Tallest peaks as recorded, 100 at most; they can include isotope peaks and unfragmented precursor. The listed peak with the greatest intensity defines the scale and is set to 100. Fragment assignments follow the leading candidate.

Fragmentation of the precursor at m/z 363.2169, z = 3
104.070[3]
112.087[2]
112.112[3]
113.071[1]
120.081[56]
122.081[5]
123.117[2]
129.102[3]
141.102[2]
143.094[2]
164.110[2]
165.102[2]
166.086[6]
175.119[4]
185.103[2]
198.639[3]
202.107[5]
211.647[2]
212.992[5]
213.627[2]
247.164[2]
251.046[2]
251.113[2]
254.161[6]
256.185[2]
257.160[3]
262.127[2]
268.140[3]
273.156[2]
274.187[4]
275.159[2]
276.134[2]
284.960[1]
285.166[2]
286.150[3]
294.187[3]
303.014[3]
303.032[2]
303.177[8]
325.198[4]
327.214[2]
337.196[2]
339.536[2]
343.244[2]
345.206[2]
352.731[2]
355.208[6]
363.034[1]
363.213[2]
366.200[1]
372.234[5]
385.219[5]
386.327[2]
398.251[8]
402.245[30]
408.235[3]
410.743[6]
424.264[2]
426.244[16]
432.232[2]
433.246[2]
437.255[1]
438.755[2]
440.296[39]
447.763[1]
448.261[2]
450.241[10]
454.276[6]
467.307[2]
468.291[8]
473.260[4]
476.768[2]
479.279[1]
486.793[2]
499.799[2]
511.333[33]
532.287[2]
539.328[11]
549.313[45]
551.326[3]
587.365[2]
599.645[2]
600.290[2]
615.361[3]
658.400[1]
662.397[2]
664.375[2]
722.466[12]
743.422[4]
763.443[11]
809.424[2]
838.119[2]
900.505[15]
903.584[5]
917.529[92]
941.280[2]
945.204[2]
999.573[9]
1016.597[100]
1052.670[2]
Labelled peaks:
mz,ion
112.087,Imm-R-NH3
120.081,Imm-F
141.102,a2
213.627,b4^2
254.161,int(PR)
257.160,y2-NH3
274.187,y2
275.159,y4^2
276.134,int(FQ)
285.166,int(QR)
325.198,b3
337.196,int(PRT-H2O)
339.536,y8^3
355.208,int(PRT)
385.219,y3-NH3
398.251,a4
402.245,y3
408.235,b4-H2O
426.244,b4
432.232,int(FQR)
468.291,int(PRTI)
499.799,y8-H2O^2
511.333,a5
532.287,y4-NH3
539.328,b5
549.313,y4
615.361,int(PRTIF)
662.397,y5
743.422,int(PRTIFQ)
763.443,y6
999.573,y8-NH3
1016.597,y8
Sequence: APRTIFQRV
Match confidence: near certain
Alternatives: none found
Mods: none; Calculated mass: 1086.6298 Da; Explained intensity: 54%; Bond coverage: 6 of 8; From protein: Ataxin-10 (ATXN10, Q9UBB4); Location: 42-50; Measured neutral mass: 1086.629 Da; Stretches of unproven order: P2-R3, R8-V9

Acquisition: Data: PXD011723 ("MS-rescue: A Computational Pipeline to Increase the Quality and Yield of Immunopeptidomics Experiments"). The sample derives from Homo sapiens. No protease step here; the peptides were measured undigested. The peptides were measured on Orbitrap Fusion Lumos.